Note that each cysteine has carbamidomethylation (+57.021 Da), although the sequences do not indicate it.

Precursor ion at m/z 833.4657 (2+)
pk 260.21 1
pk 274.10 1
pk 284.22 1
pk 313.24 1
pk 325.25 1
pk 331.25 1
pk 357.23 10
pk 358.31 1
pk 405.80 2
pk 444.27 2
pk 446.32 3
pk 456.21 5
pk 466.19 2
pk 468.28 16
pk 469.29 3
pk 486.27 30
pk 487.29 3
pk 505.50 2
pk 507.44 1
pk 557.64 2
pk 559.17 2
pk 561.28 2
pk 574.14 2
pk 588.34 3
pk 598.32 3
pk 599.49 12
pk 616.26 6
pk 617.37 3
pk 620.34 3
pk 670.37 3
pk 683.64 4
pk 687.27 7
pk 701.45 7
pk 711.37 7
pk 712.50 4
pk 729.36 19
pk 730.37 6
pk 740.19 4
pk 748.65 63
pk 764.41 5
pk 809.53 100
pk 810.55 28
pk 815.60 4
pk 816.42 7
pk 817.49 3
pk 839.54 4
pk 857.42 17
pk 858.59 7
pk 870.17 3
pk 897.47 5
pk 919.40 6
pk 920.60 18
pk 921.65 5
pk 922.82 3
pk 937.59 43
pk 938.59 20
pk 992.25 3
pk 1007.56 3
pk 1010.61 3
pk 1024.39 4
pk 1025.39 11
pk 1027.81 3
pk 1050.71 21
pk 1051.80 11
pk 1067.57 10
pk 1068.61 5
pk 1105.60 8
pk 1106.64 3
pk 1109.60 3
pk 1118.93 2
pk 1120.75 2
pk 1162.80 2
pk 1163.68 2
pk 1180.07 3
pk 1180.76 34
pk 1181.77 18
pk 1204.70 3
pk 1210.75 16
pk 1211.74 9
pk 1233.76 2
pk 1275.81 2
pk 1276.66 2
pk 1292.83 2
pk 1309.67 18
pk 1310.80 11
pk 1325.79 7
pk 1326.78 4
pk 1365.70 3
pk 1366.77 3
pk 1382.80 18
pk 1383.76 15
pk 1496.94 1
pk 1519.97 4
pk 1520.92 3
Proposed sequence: GLIGDCIQPIIEPIK
Reliability: 99%
PTMs: only the fixed ones | Elemental formula: C75H128N18O22S | Calculated mass: 1664.9171 Da | Precursor mass error: -0.2 ppm | Share of listed intensity explained: 81% | Backbone bonds with an ion: 13 of 14 | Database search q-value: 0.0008 | Protein match: Uncharacterized protein (NWMN_0141, A0A0H3KA49) | Organism: Staphylococcus aureus | Order not fixed by the main ion series: G1-L2
Interpreted peaks: 260.21 [y2] | 284.22 [b3] | 357.23 [y3] | 358.31 [y3 13C] | 456.21 [b5] | 468.28 [y4-H2O] | 486.27 [y4] | 487.29 [y4 13C] | 588.34 [a6] | 598.32 [b6-H2O] | 599.49 [y5] | 616.26 [b6] | 617.37 [b6 13C] | 701.45 [a7] | 711.37 [b7-H2O] | 712.50 [y6] | 729.36 [b7] | 730.37 [b7 13C] | 748.65 [y13²⁺] | 809.53 [y7] | 810.55 [y7 13C] | 839.54 [b8-H2O] | 857.42 [b8] | 858.59 [b8 13C] | 920.60 [y8-NH3] | 921.65 [y8-NH3 13C] | 937.59 [y8] | 938.59 [y8 13C] | 1050.71 [y9] | 1051.80 [y9 13C] | 1067.57 [b10] | 1068.61 [b10 13C] | 1180.76 [b11] | 1181.77 [b11 13C] | 1210.75 [y10] | 1211.74 [y10 13C] | 1309.67 [b12] | 1310.80 [b12 13C] | 1325.79 [y11] | 1326.78 [y11 13C] | 1365.70 [y12-NH3] | 1366.77 [y12-NH3 13C] | 1382.80 [y12] | 1383.76 [y12 13C] | 1519.97 [b14] | 1520.92 [b14 13C]

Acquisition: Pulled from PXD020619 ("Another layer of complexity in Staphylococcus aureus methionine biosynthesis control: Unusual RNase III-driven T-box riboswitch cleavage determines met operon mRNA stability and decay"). This one is from Staphylococcus aureus subsp. aureus str. Newman. Protease used: trypsin. Fragment m/z values are accurate only to about 0.5.